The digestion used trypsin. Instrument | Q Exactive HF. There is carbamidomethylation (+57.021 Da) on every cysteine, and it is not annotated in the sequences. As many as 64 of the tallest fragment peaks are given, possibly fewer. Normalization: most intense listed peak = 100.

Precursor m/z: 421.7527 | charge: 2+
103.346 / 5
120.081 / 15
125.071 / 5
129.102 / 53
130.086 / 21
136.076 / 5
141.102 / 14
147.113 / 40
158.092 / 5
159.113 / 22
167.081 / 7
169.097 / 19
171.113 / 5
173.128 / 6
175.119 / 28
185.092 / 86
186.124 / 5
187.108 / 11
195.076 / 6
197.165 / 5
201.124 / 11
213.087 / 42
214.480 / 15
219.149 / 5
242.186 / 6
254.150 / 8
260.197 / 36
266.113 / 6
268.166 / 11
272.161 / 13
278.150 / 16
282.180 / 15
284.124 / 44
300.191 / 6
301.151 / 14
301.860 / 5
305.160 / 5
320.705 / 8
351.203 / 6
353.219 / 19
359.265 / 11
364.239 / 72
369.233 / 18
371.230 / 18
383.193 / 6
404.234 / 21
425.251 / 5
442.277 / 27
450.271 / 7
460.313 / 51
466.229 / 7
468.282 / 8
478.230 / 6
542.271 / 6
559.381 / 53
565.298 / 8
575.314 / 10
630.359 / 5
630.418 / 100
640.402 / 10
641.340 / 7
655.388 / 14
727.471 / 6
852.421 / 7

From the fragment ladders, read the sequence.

The uncharged mass of the precursor at m/z 421.7527 (2+) is 841.491 Da.

y ions read from the C-terminal end; the starting point is water plus a proton (19.018):
y1 147.113: +128.095 = K
y2 260.197: +113.084 = L/I
y3 359.265: +99.068 = V
y4 460.313: +101.048 = T
y5 559.381: +99.068 = V
y6 630.418: +71.037 = A
y7 727.471: +97.053 = P
What is left from the last y ion to MH+: 115.03 = D

b-ion ladder, read starting at the N-terminus, from a single proton (1.007):
b2 213.087: +212.080 = a gap that fits D + P (order open)
b3 284.124: +71.037 = A
b4 383.193: +99.069 = V

The match is DPAVTVIK (calculated mass 841.491 Da). The ladders do not distinguish L from I.

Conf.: almost certain
Assigned peaks: y6 = 630.418, a2 = 185.092, y7^2 = 364.239, y5 = 559.381, y1-H2O = 129.102, y4 = 460.313, b3 = 284.124, b2 = 213.087, y1 = 147.113, y2 = 260.197, y1-NH3 = 130.086, internal-PA = 169.097, internal-AVTV = 371.230, internal-VTV-H2O = 282.180, internal-PA-CO = 141.102, internal-AVT = 272.161, y3 = 359.265, internal-PAV = 268.166, internal-VT = 201.124, internal-AVT-H2O = 254.150, b6-H2O = 565.298, internal-PAVTV = 468.282, b5-H2O = 466.229, b3-H2O = 266.113, y2-H2O = 242.186, y7 = 727.471, b4 = 383.193, internal-VT-CO = 173.128, b2-H2O = 195.076, internal-VTV = 300.191, internal-AV = 171.113